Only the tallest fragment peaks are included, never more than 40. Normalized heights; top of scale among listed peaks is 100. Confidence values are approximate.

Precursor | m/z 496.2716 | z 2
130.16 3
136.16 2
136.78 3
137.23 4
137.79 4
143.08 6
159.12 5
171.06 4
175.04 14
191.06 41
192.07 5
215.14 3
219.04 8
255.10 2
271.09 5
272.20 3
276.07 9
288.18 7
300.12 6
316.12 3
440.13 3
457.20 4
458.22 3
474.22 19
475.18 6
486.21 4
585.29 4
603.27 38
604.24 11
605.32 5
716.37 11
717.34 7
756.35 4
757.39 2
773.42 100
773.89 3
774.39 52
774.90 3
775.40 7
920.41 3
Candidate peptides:
  AFGIEWLR [near certain, 99%]
Modifications: none
Precursor mass error: -0.1 ppm
Share of listed intensity explained: 68%
Protein: Protein splicing site (Tery_0425, Q119D9)
Protein positions: 1320-1327
Species: Trichodesmium erythraeum
Observed mass: 990.529 Da
Explained peaks: imm(W) at 159.12; y1 at 175.04; a2 at 191.06; b2 at 219.04; y2-17 at 271.09; b3 at 276.07; y2 at 288.18; y3-17 at 457.20; y3 at 474.22; y3 13C at 475.18; y4-18 at 585.29; y4 at 603.27; y4 13C at 604.24; y5 at 716.37; y6-17 at 756.35; y6-17 13C at 757.39; y6 at 773.42; y7 at 920.41

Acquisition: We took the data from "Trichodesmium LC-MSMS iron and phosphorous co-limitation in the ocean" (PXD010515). The specimen is from Trichodesmium erythraeum IMS101. Sample conditions: strain: IMS101. The peptides come from proteins digested with trypsin. For these measurements the instrument was Orbitrap Fusion. MS2 resolution: low (0.5 m/z tolerance).